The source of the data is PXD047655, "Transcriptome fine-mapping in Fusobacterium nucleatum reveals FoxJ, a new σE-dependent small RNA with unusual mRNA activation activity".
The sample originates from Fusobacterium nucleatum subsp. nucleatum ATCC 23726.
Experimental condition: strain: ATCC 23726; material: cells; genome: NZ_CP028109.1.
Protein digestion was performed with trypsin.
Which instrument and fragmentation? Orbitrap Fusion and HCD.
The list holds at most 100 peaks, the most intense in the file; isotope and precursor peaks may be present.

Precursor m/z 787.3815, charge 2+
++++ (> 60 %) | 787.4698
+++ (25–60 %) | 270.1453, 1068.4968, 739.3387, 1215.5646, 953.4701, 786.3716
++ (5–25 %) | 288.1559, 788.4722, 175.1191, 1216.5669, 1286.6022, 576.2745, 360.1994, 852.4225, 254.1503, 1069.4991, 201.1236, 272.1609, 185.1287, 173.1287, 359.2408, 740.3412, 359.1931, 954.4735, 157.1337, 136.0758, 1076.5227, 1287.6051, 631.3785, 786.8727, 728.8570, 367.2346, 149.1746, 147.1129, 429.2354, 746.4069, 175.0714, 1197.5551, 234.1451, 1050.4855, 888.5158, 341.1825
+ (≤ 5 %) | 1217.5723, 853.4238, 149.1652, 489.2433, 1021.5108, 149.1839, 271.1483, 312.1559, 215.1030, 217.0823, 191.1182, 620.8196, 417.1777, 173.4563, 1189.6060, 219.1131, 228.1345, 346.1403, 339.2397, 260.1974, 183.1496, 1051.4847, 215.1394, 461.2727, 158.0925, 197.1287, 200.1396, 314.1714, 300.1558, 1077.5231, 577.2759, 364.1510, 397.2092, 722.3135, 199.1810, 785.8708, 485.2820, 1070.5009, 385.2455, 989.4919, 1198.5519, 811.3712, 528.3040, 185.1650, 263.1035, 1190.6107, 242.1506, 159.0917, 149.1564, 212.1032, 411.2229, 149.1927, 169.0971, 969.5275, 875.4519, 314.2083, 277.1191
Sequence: SSLAFDTIYSEGQR (prob. 0.99)
Modified residues: none
Elemental formula: C68H104N18O25
Matched intensity: 60%
Bond coverage: 11 of 13
Protein match: UvrABC system protein A (uvrA, D5RCJ7)
Location: 54-67
Species: Fusobacterium nucleatum
Neutral mass: 1572.748 Da
Order not fixed by the main ion series: G12-Q13
Peak identities:
- Imm-Y, 136.0758
- int LA-CO, 157.1337
- y1-NH3, 158.0925
- int SL-CO, 173.1287
- b2, 175.0714
- y1, 175.1191
- int LA, 185.1287
- int AF-CO, 191.1182
- int TI-H2O, 197.1287
- int SL, 201.1236
- int TI, 215.1394
- int DT, 217.0823
- int AF, 219.1131
- int SLA-H2O, 254.1503
- int FD, 263.1035
- b3-H2O, 270.1453
- b3-H2O isotope, 271.1483
- int SLA, 272.1609
- b3, 288.1559
- b4-H2O, 341.1825
- int FDT-H2O, 346.1403
- b4, 359.1931
- y3, 360.1994
- int FDT, 364.1510
- y4, 489.2433
- y5, 576.2745
- y5 isotope, 577.2759
- y6-NH3, 722.3135
- y6, 739.3387
- y6 isotope, 740.3412
- y7, 852.4225
- y7 isotope, 853.4238
- y8, 953.4701
- y8 isotope, 954.4735
- y9-H2O, 1050.4855
- y9-H2O isotope, 1051.4847
- y9, 1068.4968
- y9 isotope, 1069.4991
- y9 2nd isotope, 1070.5009
- y10-H2O, 1197.5551
- y10-H2O isotope, 1198.5519
- y10, 1215.5646
- y10 isotope, 1216.5669
- y10 2nd isotope, 1217.5723
- y11, 1286.6022
- y11 isotope, 1287.6051